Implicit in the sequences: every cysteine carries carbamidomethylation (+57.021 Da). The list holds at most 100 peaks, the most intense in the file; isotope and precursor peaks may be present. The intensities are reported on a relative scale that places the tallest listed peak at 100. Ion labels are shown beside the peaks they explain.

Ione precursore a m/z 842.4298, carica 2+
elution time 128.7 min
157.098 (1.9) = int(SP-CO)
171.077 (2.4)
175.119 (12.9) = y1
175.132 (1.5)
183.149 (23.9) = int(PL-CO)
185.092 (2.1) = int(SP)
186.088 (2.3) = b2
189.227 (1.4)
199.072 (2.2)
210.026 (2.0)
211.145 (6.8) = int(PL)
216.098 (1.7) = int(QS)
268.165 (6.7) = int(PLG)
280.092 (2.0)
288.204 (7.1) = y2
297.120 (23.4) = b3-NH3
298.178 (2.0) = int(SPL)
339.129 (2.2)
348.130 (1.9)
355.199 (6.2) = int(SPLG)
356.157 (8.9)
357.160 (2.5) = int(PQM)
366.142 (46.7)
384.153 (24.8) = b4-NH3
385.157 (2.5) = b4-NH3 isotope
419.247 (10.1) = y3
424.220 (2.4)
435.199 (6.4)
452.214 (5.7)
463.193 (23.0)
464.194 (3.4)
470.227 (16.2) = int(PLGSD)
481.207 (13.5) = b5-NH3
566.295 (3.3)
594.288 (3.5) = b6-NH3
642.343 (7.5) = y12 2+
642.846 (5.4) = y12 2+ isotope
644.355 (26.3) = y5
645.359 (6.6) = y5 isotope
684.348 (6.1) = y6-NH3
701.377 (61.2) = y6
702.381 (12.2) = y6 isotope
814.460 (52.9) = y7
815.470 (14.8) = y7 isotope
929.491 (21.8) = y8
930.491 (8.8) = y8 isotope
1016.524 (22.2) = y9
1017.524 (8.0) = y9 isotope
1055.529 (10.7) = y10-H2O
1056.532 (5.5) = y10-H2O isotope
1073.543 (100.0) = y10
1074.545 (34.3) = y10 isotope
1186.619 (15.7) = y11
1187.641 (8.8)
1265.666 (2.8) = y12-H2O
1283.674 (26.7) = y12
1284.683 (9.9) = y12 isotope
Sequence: QGQSPLGSDLGPQMLR
Est. probability: 99%
Modifications: none | Elemental formula: C70H118N22O24S | Calculated monoisotopic mass: 1682.8410 Da | Precursor error: +2.4 ppm | Bond coverage: 12 of 15 | Source protein: Cartilage oligomeric matrix protein (COMP, P49747) | Protein positions: 21-36 | Protein's organism: Homo sapiens | Order not fixed by the main ion series: Q1-G2, Q3-S4, P12-Q13

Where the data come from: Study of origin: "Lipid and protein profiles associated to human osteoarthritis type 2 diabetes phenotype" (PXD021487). The sample originates from Homo sapiens. Cartilage proteins digested with trypsin; peptides trapped and separated on a PepMap C18 nano column (180 min acetonitrile gradient), Q Exactive positive mode DDA top-10; label-free quantification in Proteome Discoverer 2.2. The digesting enzyme was trypsin. Instrument and fragmentation method: Q Exactive, HCD.